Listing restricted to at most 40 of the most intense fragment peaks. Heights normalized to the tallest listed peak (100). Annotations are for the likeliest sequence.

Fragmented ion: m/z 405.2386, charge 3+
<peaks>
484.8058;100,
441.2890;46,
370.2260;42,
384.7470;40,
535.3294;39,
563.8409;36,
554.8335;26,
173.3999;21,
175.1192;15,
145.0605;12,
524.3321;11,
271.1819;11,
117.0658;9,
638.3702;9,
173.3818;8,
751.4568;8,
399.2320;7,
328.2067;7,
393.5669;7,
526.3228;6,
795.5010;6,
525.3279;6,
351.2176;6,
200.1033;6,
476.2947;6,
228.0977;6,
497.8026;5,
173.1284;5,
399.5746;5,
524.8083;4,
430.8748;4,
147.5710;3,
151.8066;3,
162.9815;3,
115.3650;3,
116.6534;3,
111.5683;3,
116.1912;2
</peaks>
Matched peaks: 484.8058: y8^2, 441.2890: y7^2, 384.7470: y6^2, 535.3294: y9^2, 563.8409: y10^2, 554.8335: y10-H2O^2, 175.1192: y1, 145.0605: b2, 524.3321: y4-NH3, 271.1819: y4^2, 117.0658: a2, 638.3702: y5-NH3, 751.4568: y6-NH3, 399.2320: prec-H2O^3, 328.2067: y5^2, 526.3228: y9-H2O^2, 476.2947: y8-NH3^2, 228.0977: b3-H2O
Candidates, best first:
1. SGTSLLNPLRR - 99%
Formula: C51H92N18O16 | Matched intensity: 73% | Backbone bonds with an ion: 8 of 10 | Protein's organism: Ferrimicrobium acidiphilum | Measured neutral mass: 1212.694 Da | Residues the ladder does not order: P8-R10

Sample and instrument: The biological material was derived from Ferrimicrobium acidiphilum DSM 19497. Sample details: run type: fraction series; strain: DSM 19497; material: cells; fraction: basic reverse phase fraction 12. Peptides were produced with trypsin as the protease. The instrument was Orbitrap Fusion, and the fragmentation method was HCD.